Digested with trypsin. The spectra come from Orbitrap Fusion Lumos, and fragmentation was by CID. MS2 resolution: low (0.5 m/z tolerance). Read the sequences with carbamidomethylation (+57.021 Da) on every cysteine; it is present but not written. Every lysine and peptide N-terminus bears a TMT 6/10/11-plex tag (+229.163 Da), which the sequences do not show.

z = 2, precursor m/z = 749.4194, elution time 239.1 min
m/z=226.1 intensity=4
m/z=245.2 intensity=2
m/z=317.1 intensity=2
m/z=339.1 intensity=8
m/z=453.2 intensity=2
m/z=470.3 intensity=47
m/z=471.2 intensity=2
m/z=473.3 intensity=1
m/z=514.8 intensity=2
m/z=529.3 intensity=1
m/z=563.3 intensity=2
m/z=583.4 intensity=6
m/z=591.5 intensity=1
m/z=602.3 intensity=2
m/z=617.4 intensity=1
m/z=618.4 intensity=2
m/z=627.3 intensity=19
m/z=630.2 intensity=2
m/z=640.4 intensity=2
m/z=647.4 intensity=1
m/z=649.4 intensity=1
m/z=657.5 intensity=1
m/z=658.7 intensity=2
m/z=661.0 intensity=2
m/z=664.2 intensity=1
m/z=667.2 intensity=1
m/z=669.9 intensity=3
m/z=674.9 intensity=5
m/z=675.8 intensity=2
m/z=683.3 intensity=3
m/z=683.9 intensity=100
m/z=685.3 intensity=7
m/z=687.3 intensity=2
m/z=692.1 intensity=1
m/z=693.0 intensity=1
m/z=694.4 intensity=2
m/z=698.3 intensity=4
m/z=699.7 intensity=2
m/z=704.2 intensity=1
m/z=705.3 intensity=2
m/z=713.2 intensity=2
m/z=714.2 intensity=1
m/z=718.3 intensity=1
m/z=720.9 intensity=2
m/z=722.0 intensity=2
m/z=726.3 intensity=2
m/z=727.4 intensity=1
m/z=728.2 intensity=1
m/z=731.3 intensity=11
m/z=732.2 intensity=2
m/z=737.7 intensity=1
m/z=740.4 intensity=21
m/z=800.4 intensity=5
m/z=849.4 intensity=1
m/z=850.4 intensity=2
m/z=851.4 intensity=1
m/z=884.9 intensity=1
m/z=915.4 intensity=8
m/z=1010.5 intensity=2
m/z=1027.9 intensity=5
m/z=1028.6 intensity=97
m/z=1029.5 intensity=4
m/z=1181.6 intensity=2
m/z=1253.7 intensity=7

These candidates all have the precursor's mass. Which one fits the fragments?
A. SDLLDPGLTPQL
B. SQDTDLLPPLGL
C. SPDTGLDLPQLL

Answer: C, SPDTGLDLPQLL.

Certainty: near certain, 99%
Annotated peaks: y4 470.3, y4 iso1 471.2, y5 583.4, y6 698.3, precursor-H2O 2+ 740.4, b6 800.4, y8-H2O 850.4, y8-H2O iso1 851.4, b7 915.4, b8-H2O 1010.5, b8 1028.6, b8 iso1 1029.5, b10 1253.7